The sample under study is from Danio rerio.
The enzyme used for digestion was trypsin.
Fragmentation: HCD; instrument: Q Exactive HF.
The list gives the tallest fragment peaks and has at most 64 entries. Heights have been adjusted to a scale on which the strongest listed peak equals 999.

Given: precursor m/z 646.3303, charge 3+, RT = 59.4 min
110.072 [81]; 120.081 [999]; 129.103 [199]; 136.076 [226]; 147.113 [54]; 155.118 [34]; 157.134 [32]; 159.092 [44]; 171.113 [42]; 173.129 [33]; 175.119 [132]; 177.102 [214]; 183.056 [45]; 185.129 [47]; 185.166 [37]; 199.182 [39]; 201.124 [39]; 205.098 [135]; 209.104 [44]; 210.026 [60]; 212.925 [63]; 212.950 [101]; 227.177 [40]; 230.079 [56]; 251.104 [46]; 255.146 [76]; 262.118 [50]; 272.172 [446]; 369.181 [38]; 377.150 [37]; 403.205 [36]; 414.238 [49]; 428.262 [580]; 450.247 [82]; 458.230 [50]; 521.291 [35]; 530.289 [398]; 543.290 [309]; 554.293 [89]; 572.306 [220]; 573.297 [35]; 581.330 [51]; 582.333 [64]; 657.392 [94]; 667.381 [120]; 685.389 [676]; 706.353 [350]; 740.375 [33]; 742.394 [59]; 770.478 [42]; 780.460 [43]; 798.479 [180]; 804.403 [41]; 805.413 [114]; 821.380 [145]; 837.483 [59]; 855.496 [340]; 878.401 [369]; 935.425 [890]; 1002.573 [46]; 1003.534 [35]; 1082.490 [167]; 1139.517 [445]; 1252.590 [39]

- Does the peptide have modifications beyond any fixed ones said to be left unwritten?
  No, there is none to report.

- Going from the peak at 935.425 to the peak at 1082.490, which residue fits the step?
  A difference of 147.065 is observed; it matches phenylalanine (F), residue mass 147.068.

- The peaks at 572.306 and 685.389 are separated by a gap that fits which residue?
  Peak-to-peak difference 113.083; matches leucine or isoleucine (L/I), residue mass 113.084.

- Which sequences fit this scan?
  KVADASIIGFGGDYDGVPR [0.99]

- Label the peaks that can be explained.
  120.081 -> immonium F | 935.425 -> y9 | 685.389 -> b7 | 428.262 -> y4 | 272.172 -> y2 | 1139.517 -> y11 | 878.401 -> y8 | 706.353 -> y6 | 855.496 -> b9 | 543.290 -> y5 | 136.076 -> immonium Y | 572.306 -> b6 | 177.102 -> int GF-CO | 798.479 -> b8 | 1082.490 -> y10 | 821.380 -> y7 | 205.098 -> int GF | 175.119 -> y1 | 667.381 -> b7-H2O | 657.392 -> a7 | 554.293 -> b6-H2O | 255.146 -> y2-NH3 | 837.483 -> b9-H2O | 230.079 -> int GGD | 262.118 -> int GFG | 414.238 -> b4 | 1002.573 -> b10 | 780.460 -> b8-H2O | 770.478 -> a8 | 171.113 -> int VA | 227.177 -> int II | 199.182 -> int II-CO | 1252.590 -> y12 | 201.124 -> int SI | 521.291 -> b11-H2O++ | 173.129 -> int SI-CO